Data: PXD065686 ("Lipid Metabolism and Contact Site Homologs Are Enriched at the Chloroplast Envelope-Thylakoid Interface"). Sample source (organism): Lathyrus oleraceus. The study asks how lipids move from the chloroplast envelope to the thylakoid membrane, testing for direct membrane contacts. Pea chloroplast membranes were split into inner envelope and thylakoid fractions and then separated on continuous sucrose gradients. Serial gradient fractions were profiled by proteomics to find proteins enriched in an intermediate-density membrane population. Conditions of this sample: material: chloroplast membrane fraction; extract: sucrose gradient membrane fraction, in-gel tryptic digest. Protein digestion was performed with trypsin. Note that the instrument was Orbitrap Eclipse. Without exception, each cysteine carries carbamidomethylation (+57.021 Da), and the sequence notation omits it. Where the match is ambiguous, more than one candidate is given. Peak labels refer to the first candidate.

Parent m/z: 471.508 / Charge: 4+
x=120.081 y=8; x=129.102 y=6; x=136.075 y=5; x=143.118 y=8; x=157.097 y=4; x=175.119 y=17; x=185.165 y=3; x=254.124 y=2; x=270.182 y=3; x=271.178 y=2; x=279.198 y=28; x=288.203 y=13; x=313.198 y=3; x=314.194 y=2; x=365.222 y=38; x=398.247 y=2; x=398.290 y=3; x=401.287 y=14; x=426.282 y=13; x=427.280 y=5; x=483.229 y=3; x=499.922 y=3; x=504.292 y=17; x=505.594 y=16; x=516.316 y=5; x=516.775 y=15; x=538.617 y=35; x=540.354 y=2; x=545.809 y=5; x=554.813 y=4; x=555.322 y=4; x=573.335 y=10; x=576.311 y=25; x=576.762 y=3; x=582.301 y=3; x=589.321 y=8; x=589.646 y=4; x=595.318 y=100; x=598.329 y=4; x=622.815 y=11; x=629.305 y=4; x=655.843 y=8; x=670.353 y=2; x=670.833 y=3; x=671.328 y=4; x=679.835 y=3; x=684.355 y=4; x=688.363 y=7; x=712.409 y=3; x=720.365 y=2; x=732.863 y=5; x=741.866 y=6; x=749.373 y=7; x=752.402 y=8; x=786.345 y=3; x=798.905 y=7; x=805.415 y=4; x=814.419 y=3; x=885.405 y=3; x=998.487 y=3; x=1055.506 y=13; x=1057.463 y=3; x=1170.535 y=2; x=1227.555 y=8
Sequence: unidentified
Precursor neutral mass: 1882.003 Da